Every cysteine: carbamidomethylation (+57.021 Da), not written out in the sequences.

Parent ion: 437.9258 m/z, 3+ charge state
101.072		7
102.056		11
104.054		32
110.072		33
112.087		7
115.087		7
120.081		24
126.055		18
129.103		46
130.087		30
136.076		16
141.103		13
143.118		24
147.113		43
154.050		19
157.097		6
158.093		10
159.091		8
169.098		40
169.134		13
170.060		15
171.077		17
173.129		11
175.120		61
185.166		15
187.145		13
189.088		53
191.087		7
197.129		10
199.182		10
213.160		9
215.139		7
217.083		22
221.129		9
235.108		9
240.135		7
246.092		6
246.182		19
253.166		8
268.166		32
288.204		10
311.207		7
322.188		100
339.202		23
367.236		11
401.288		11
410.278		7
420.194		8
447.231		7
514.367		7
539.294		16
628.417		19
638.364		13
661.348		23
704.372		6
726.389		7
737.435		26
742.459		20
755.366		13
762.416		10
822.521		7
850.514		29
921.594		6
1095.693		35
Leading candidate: SELRPGDVVLVK
Certainty: 0.90
PTMs: none
Error: -0.2 ppm
Bond coverage: 4 of 11
From protein: UDP-N-acetylmuramoyl-tripeptide--D-alanyl-D-alanine ligase (murF1, A0ABY3Z9R9)
Position in protein: 439-450
Neutral mass: 1310.756 Da
Order not shown by the fragments: S1-E2, L3-D7, V8-L10
Assignments: 189.088 -> a2, 129.103 -> y1-H2O, 147.113 -> y1, 1095.693 -> y10, 130.087 -> y1-NH3, 217.083 -> b2, 246.182 -> y2, 755.366 -> b7, 102.056 -> imm E, 112.087 -> imm R-NH3

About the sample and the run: Taxonomy: Streptomyces rimosus subsp. rimosus. Sample details: material: cells. The protease here was trypsin. Measured on Q Exactive HF. The peak lists were processed by MaxQuant, which moves fragments of known charge to their 1+ m/z.